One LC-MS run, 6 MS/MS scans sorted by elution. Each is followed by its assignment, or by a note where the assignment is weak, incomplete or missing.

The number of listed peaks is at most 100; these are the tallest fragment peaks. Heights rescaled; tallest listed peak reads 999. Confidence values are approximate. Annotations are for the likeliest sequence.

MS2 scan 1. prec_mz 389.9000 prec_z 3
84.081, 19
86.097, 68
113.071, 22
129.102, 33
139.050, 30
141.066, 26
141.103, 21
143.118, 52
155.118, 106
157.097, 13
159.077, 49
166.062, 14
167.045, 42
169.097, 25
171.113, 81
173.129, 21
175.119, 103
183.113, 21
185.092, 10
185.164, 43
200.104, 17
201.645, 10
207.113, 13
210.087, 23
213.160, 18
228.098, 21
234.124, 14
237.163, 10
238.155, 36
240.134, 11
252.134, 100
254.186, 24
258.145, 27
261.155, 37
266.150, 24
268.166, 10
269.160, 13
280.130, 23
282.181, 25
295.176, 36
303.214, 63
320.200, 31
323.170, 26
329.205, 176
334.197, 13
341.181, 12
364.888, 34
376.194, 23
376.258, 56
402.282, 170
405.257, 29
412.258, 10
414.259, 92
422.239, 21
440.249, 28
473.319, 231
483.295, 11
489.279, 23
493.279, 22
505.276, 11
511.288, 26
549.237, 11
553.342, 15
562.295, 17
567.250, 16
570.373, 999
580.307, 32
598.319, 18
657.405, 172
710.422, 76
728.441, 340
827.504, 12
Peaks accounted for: imm K-NH3 (84.081) | imm L/I (86.097) | b2-H2O (141.066) | internal PA-CO (141.103) | internal VA-CO (143.118) | internal S[Dehydrated]L-CO (155.118) | internal SP-CO (157.097) | b2 (159.077) | internal PA (169.097) | internal VA (171.113) | y1 (175.119) | internal S[Dehydrated]L (183.113) | internal SP (185.092) | internal LV-CO (185.164) | a3 (200.104) | y3^2 (201.645) | b3-H2O (210.087) | internal LV (213.160) | b3 (228.098) | y4^2 (237.163) | internal VAS-H2O (240.134) | internal VAS (258.145) | internal PAV (268.166) | internal S[Dehydrated]LV (282.181) | y2 (303.214) | y6-H2O^2 (320.200) | b4-H2O (323.170) | y6^2 (329.205) | b4 (341.181) | y3 (402.282) | y8-H2O^2 (405.257) | a5 (412.258) | y8^2 (414.259) | b5-H2O (422.239) | b5 (440.249) | y4 (473.319) | a6 (483.295) | b6-H2O (493.279) | b6 (511.288) | y5-NH3 (553.342) | y5 (570.373) | b7-H2O (580.307) | b7 (598.319) | y6 (657.405) | y7 (728.441) | y8 (827.504)
Candidate: GTS[Dehydrated]LVASPAVKR, probability 85%; or something unlisted, probability 15%

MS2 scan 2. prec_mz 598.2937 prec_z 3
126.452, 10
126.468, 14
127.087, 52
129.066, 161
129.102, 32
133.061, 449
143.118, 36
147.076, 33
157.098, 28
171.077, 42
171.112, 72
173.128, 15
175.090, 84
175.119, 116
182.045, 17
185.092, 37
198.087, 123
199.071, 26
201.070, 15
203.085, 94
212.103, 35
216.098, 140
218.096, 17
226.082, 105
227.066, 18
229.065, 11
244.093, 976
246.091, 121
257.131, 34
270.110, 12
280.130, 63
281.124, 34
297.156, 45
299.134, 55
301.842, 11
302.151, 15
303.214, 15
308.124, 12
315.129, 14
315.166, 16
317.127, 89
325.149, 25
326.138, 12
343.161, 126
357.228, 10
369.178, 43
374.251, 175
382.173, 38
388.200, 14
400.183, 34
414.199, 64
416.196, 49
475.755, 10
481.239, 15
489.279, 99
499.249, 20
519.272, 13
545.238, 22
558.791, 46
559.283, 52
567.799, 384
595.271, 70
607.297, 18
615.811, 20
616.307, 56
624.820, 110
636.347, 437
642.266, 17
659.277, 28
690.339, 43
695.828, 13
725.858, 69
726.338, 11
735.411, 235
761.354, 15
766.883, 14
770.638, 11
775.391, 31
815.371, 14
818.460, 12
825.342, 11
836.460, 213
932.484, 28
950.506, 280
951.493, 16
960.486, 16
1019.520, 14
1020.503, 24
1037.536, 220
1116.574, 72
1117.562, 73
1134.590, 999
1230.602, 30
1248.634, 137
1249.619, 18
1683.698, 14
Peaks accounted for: internal VA-CO (143.118) | internal PS-CO (157.098) | internal VA (171.112) | internal AM-CO (175.090) | y1 (175.119) | internal PS (185.092) | internal AM (203.085) | internal NP (212.103) | a2 (216.098) | internal MN-CO (218.096) | b2-H2O (226.082) | b2-NH3 (227.066) | b2 (244.093) | internal MN (246.091) | internal NPS-H2O (281.124) | internal NPS (299.134) | internal VAM (302.151) | y2 (303.214) | a3 (315.166) | internal AMN (317.127) | b3-H2O (325.149) | b3-NH3 (326.138) | b3 (343.161) | y3-NH3 (357.228) | y3 (374.251) | internal PSNT (400.183) | b4 (414.199) | internal VAMN (416.196) | y8^2 (475.755) | y4 (489.279) | internal PSNTV (499.249) | y9^2 (519.272) | b5 (545.238) | y10-H2O^2 (558.791) | y10-NH3^2 (559.283) | y10^2 (567.799) | y11-H2O^2 (615.811) | y11-NH3^2 (616.307) | y11^2 (624.820) | y5 (636.347) | b6 (659.277) | y12^2 (690.339) | y13^2 (725.858) | y6 (735.411) | y14-NH3^2 (766.883) | y14^2 (775.391) | y7 (836.460) | y8 (950.506) | y9-H2O (1019.520) | y9-NH3 (1020.503) | y9 (1037.536) | y10-H2O (1116.574) | y10-NH3 (1117.562) | y10 (1134.590) | y11 (1248.634)
Candidate: N[Deamidated]QVAMNPSNTVFDAKR, probability 65%; or NQ[Deamidated]VAMNPSNTVFDAKR, probability 35%
The site of the modification is ambiguous.

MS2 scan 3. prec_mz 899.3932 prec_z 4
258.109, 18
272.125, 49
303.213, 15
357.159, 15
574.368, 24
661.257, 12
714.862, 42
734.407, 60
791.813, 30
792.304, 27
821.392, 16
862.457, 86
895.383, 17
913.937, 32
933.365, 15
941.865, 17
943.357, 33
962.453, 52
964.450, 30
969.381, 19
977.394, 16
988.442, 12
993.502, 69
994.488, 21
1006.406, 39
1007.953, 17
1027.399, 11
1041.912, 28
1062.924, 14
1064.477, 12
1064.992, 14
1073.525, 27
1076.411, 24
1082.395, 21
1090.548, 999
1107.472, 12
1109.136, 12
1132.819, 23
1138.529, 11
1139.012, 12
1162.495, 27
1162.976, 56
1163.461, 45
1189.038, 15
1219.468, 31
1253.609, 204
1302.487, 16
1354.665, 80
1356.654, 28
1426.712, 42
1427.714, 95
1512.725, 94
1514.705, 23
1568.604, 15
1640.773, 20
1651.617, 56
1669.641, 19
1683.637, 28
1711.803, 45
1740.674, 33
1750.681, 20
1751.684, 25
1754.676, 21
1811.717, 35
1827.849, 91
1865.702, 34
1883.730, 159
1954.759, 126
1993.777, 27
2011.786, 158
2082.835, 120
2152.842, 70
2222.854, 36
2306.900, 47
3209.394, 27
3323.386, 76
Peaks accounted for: y2 (303.213) | internal PMQ (357.159) | y5 (574.368) | y6 (734.407) | b14^2 (791.813) | y7 (862.457) | y17^2 (913.937) | b17-H2O^2 (933.365) | b18-NH3^2 (969.381) | y8 (993.502) | b19^2 (1006.406) | b20^2 (1041.912) | y20^2 (1064.477) | y9-NH3 (1073.525) | b10 (1082.395) | y9 (1090.548) | b23-H2O^2 (1162.495) | b23-NH3^2 (1162.976) | b11 (1219.468) | y10 (1253.609) | b12-H2O (1302.487) | y11 (1354.665) | y13 (1512.725) | y15 (1640.773) | b15-H2O (1651.617) | b15 (1669.641) | y16 (1711.803) | b16-H2O (1750.681) | b16-NH3 (1751.684) | b17-H2O (1865.702) | b17 (1883.730) | b18 (1954.759) | b19-H2O (1993.777) | b19 (2011.786) | b20 (2082.835) | b21-NH3 (2152.842) | b22-H2O (2222.854)
Candidate: [Carbamyl]-SAANDDAQHEHTFDSVDAGASATYPMQC[Carbamidomethyl]SALRK, probability 80%; or something unlisted, probability 20%

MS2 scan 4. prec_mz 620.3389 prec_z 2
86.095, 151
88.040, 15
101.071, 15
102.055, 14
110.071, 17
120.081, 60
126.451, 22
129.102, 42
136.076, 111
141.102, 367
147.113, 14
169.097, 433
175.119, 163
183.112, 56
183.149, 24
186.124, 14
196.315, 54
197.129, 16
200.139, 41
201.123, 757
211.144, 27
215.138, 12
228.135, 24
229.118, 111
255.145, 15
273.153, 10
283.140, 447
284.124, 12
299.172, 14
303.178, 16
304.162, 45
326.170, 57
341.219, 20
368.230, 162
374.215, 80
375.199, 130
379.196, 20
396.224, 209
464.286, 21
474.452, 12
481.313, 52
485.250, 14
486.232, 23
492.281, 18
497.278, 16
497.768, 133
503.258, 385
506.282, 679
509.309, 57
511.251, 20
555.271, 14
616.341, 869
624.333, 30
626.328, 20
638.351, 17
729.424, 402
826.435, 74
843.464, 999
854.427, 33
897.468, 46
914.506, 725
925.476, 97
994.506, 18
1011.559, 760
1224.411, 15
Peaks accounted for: imm L/I (86.095) | a1 (88.040) | imm Q (101.071) | internal PA-CO (141.102) | internal PA (169.097) | y1 (175.119) | internal LP-CO (183.149) | internal NL-CO (200.139) | a2 (201.123) | internal LP (211.144) | internal NL (228.135) | b2 (229.118) | internal PAN (283.140) | internal ANL (299.172) | y2 (304.162) | b3 (326.170) | internal NLL (341.219) | y3 (375.199) | b4-H2O (379.196) | internal LPAN (396.224) | y4-NH3 (486.232) | y9-NH3^2 (497.768) | y4 (503.258) | y9^2 (506.282) | internal PANLL (509.309) | b5 (511.251) | y5 (616.341) | b6 (624.333) | y6 (729.424) | y7-NH3 (826.435) | y7 (843.464) | y8 (914.506) | y9 (1011.559)
Candidate: DLPANLLQAQ[Deamidated]R, probability 90%; or DLPANLLQ[Deamidated]AQR, probability 10%
The site of the modification is ambiguous.

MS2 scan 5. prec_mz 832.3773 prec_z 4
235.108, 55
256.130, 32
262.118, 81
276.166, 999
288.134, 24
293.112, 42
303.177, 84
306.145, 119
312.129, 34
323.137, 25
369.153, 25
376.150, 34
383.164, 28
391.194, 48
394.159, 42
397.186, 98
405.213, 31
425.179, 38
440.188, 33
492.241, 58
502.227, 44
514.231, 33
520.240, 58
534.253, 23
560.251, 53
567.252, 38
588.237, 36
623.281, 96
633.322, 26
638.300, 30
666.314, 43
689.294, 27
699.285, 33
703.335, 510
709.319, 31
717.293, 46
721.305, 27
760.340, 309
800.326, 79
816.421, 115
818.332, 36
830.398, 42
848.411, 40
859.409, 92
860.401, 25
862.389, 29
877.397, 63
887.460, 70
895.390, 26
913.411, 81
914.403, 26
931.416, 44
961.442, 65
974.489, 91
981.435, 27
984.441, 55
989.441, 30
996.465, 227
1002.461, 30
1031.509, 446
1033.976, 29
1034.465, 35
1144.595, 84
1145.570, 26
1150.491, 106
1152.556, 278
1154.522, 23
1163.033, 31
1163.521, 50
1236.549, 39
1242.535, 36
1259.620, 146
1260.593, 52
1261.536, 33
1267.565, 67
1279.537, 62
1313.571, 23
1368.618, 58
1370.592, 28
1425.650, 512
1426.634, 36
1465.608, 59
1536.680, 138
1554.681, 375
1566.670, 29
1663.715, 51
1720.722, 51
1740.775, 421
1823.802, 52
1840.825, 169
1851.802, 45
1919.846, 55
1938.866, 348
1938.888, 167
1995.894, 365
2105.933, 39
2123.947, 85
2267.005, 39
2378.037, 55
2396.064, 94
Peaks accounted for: internal GPT (256.130) | b3 (262.118) | y2 (276.166) | internal TW (288.134) | internal YE (293.112) | internal YET-H2O (376.150) | y3 (391.194) | internal YET (394.159) | a4 (397.186) | b4 (425.179) | y4 (492.241) | internal PTWE (514.231) | a5 (560.251) | b5 (588.237) | y5 (623.281) | a6 (689.294) | b6-H2O (699.285) | b6 (717.293) | y6 (760.340) | b7-H2O (800.326) | b7 (818.332) | y7 (859.409) | y15-NH3^2 (862.389) | b8-H2O (913.411) | b8 (931.416) | y17-NH3^2 (961.442) | b9-H2O (984.441) | y18-H2O^2 (989.441) | y8 (996.465) | b9 (1002.461) | y19^2 (1033.976) | y10 (1152.556) | y23-NH3^2 (1154.522) | y23^2 (1163.033) | b13-H2O (1242.535) | y11 (1267.565) | b14-H2O (1313.571) | y12 (1368.618) | b15-H2O (1370.592) | y13 (1425.650) | y14-H2O (1536.680) | y14 (1554.681) | y15 (1740.775) | y16-H2O (1823.802) | y17 (1938.866) | y18 (1995.894) | y20-H2O (2105.933) | y20 (2123.947) | y24-H2O (2378.037) | y24 (2396.064)
Candidate: GFGYYETIAGGSGAGPTWEGTDGVHVHMTN[Deamidated]TR, probability 99%

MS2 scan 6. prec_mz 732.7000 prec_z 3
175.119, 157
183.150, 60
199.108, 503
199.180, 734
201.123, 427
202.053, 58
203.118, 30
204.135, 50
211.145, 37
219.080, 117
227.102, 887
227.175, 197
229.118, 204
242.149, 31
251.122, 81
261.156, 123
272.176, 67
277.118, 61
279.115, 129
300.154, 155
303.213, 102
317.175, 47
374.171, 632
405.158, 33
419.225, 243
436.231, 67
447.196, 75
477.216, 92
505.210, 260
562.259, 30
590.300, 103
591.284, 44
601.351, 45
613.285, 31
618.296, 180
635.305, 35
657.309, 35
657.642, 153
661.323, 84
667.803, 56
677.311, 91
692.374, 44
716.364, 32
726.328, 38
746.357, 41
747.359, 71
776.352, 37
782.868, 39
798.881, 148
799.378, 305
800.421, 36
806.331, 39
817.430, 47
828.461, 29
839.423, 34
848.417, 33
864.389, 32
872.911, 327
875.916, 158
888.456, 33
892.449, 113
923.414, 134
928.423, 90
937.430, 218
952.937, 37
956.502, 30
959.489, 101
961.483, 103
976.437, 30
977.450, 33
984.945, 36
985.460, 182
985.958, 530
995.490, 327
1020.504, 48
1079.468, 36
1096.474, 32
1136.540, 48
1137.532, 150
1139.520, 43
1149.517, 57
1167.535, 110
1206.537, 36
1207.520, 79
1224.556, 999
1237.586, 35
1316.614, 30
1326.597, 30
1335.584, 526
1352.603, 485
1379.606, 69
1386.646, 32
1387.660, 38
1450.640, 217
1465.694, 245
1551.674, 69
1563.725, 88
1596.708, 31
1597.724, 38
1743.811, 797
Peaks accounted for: a2 (199.180) | y2 (204.135) | b2 (227.175) | y3 (261.156) | internal PEF (374.171) | y5 (419.225) | internal PEFM (505.210) | y7 (591.284) | internal PEFML (618.296) | y19^3 (657.309) | y14-H2O^2 (667.803) | internal PEFMLQ (746.357) | y16^2 (798.881) | y9 (848.417) | y18-NH3^2 (928.423) | y19-H2O^2 (976.437) | y19^2 (985.460) | y10 (995.490) | y12-H2O (1149.517) | y12 (1167.535) | y13-H2O (1206.537) | y13-NH3 (1207.520) | y13 (1224.556) | y14-NH3 (1335.584) | y14 (1352.603) | y15 (1465.694) | y17 (1743.811)
Candidate: IIPEFMLQGGDFTRGN[Deamidated]GTGGK, probability 90%

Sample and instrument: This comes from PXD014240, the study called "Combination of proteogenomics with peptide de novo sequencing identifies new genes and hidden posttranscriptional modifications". Organism(s): Sordaria macrospora. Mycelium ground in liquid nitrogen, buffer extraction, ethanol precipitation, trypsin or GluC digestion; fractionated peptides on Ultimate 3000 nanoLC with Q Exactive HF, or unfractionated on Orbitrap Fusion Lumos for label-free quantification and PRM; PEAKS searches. Experimental condition: strain: R19027 (wild type); genotype: wild type; genome: PRJNA391581; material: mycelium; time: 7 days; medium: BMM liquid medium; method: trypsin digestion, pH 8. Enzymatic digestion was performed using trypsin.